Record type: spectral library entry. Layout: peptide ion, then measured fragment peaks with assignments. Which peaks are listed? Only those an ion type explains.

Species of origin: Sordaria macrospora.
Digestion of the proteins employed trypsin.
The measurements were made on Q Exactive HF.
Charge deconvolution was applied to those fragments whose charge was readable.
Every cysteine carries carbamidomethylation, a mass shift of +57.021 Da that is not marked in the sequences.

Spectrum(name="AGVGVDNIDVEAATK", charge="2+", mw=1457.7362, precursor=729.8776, m_z=np.array([1231.619, 1213.607, 1174.600, 1075.527, 1058.498, 1057.513, 960.505, 846.456, 733.373, 618.348, 613.298, 596.269, 519.278, 499.253, 458.185, 415.183, 390.235, 384.222, 372.225, 371.194, 356.229, 319.197, 301.186, 285.156, 257.160, 248.161, 230.077, 228.135, 214.119, 200.139, 157.097, 147.113, 130.087, 129.102, 129.066, 101.072]), i=np.array([54.00, 3.81, 17.60, 100.00, 5.97, 5.12, 34.13, 26.46, 66.26, 19.52, 4.64, 7.40, 24.89, 9.48, 3.88, 5.46, 28.05, 6.26, 5.94, 5.73, 34.72, 13.67, 22.44, 41.33, 11.83, 16.82, 5.42, 15.72, 10.00, 4.51, 14.89, 15.83, 6.71, 39.01, 4.54, 4.46]), annotation=["y12", "y12-H2O", "y11", "y10", "y10-NH3", "y10-H2O", "y9", "y8", "y7", "y6", "b7", "b7-NH3", "y5", "b6", "internal DNID", "internal DVEA", "y4", "b5", "y4-H2O", "internal VGVD", "a5", "y3", "y3-H2O", "b4", "a4", "y2", "internal DN", "b3", "internal GVG", "a3", "internal GV", "y1", "y1-NH3", "y1-H2O", "b2", "a2"])
Match confidence: firm

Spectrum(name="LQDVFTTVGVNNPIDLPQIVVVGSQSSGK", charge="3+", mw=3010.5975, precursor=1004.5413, m_z=np.array([1726.907, 1723.948, 1613.806, 1513.824, 1398.799, 1288.664, 1285.711, 1270.646, 1188.657, 1060.597, 1042.559, 961.497, 947.518, 943.486, 904.480, 886.467, 848.448, 805.414, 787.397, 749.379, 704.366, 699.905, 686.349, 664.372, 650.311, 634.849, 632.295, 603.315, 593.289, 537.344, 506.259, 456.246, 438.270, 428.251, 385.182, 378.199, 362.172, 357.176, 343.161, 339.203, 326.171, 291.166, 244.094, 242.150, 229.093, 226.119]), i=np.array([2.17, 10.35, 2.30, 15.10, 5.25, 8.28, 100.00, 5.93, 3.57, 19.31, 2.91, 3.99, 31.10, 2.31, 7.45, 7.98, 29.44, 3.13, 4.57, 28.47, 3.34, 1.48, 3.11, 1.70, 35.16, 2.12, 2.42, 4.69, 7.24, 5.09, 2.95, 6.18, 9.80, 3.44, 2.67, 4.61, 1.63, 10.49, 1.90, 12.27, 14.81, 2.66, 2.13, 4.92, 1.83, 14.18]), annotation=["b16", "y17", "b15", "y15", "y14", "b12", "y13", "b12-H2O", "y12", "y11", "b10-H2O", "b9", "y10", "b9-H2O", "b8", "b8-H2O", "y9", "b7", "b7-H2O", "y8", "b6", "y14++", "b6-H2O", "internal PIDLPQ", "y7", "y13-NH3++", "y7-H2O", "b5", "y6", "internal PQIVV", "y5", "b4", "internal PQIV", "a4", "internal GVNN", "y4", "internal DVF", "b3", "internal QDV", "internal LPQ", "internal PID", "y3", "internal QD", "b2", "internal NN", "internal PQ"])
Match confidence: firm

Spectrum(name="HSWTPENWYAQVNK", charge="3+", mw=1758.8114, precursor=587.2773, m_z=np.array([1038.436, 908.454, 852.360, 834.358, 738.319, 722.386, 559.322, 512.224, 494.214, 488.283, 411.175, 360.226, 341.143, 261.156, 244.130, 225.099, 159.092, 147.113, 136.076, 130.086, 129.103]), i=np.array([11.98, 11.52, 34.45, 12.10, 23.27, 71.14, 69.63, 47.36, 34.18, 9.74, 9.17, 17.65, 11.67, 31.13, 9.75, 24.55, 100.00, 26.22, 86.33, 16.31, 43.36]), annotation=["b8", "y7", "b7", "b7-H2O", "b6", "y6", "y5", "b4", "b4-H2O", "y4", "b3", "y3", "internal PEN", "y2", "y2-NH3", "b2", "imm(W)", "y1", "imm(Y)", "y1-NH3", "y1-H2O"])
Match confidence: firm